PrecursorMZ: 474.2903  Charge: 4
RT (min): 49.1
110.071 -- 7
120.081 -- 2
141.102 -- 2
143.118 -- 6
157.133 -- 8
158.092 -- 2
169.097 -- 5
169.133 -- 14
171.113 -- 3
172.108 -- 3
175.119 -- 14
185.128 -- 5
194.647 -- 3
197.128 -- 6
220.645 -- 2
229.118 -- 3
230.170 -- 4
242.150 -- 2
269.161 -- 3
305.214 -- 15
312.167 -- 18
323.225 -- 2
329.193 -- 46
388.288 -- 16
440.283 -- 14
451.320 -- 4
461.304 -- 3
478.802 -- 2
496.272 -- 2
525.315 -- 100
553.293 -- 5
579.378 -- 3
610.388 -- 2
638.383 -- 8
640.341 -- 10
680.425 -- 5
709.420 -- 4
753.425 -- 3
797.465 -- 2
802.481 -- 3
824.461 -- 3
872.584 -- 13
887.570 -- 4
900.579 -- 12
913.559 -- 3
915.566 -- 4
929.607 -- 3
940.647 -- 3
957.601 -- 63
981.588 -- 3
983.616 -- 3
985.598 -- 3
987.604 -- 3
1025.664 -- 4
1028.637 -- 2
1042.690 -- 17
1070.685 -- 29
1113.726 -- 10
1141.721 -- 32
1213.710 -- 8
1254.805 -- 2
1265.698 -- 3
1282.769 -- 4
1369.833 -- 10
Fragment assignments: [(143.118, "int GL-CO"), (157.133, "int LA-CO"), (158.092, "y1-NH3"), (169.133, "int PV-CO"), (171.113, "int GL"), (175.119, "y1"), (185.128, "int LA"), (197.128, "int PV"), (229.118, "int LD"), (242.150, "int GLA"), (305.214, "intact tag"), (312.167, "y3-NH3"), (329.193, "y3"), (525.315, "y5"), (640.341, "y6"), (753.425, "y7"), (824.461, "y8"), (872.584, "a2"), (900.579, "b2"), (929.607, "a3"), (957.601, "b3"), (1042.690, "a4"), (1070.685, "b4"), (1113.726, "a5"), (1141.721, "b5"), (1254.805, "b6"), (1369.833, "b7")]
Best candidate: [TMTpro]-K[TMTpro]YGLALDPVPGR
Conf.: confident
Close rivals: none close
Bonds covered: 8 of 11 | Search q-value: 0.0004 | Order taken from the database: K1-Y2, P8-V9, P10-G11

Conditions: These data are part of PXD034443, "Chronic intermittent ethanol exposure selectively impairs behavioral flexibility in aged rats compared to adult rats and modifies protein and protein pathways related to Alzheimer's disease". Species: Rattus norvegicus. Sample conditions: material: hippocampus; time: young adult (8 weeks old at start); tmt mix: ethanol gavage and water gavage rats; fraction: 18. Protein cleavage by trypsin. The mass spectrometer used for acquisition was Q Exactive HF.